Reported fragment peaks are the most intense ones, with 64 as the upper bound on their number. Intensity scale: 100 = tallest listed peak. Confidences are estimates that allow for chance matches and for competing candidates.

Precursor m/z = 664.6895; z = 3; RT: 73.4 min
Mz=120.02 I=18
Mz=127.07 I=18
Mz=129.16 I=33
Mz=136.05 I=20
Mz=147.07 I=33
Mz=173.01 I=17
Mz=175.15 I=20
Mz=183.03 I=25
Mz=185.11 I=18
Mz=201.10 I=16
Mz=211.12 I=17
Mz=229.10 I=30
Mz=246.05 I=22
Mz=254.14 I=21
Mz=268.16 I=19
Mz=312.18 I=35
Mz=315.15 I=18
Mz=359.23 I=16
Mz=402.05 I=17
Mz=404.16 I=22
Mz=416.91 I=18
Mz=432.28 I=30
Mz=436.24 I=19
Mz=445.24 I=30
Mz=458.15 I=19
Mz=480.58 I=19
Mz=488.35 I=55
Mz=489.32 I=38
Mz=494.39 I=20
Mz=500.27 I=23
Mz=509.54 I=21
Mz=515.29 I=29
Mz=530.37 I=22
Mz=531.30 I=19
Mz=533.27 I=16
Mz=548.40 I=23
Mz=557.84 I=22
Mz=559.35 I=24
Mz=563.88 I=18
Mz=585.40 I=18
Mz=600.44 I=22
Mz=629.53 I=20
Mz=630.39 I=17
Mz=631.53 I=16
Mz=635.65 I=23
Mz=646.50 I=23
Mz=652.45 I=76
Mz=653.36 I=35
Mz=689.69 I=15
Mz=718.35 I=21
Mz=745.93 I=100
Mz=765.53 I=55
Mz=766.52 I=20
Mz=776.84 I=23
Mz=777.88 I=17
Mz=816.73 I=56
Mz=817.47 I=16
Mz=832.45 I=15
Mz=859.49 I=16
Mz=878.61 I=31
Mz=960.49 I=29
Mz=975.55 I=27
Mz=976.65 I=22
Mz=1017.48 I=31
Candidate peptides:
#1 TGRPFTGDGAGPLLYGTLAK [99%]
PTMs: none | Theoretical neutral mass: 1991.0476 Da | Share of listed intensity explained: 44% | Bonds covered: 13 of 19 | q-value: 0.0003 | Neutral mass: 1991.047 Da | Residues the ladder does not order: T1-R3, P4-F5, T6-G7, T17-A19
Peak assignments:
* 120.02 = imm F
* 129.16 = y1-H2O
* 136.05 = imm Y
* 147.07 = y1
* 315.15 = b3
* 359.23 = b7^2
* 416.91 = b8^2
* 432.28 = y4
* 445.24 = b9^2
* 488.35 = y9^2
* 489.32 = y5
* 500.27 = b11-H2O^2
* 509.54 = b11^2
* 557.84 = b12^2
* 559.35 = b5
* 652.45 = y6
* 653.36 = y6 iso1
* 765.53 = y7
* 766.52 = y7 iso1
* 832.45 = b8
* 878.61 = y8
* 960.49 = b10
* 975.55 = y9
* 1017.48 = b11

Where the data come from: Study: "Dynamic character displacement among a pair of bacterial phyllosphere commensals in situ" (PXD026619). The study covers Rhizobium sp. Leaf68 and Sphingomonas sp. Leaf257. Proteolysis was carried out with trypsin. MS instrument: Orbitrap Fusion | fragmentation: HCD. Fragment m/z values are accurate only to about 0.5.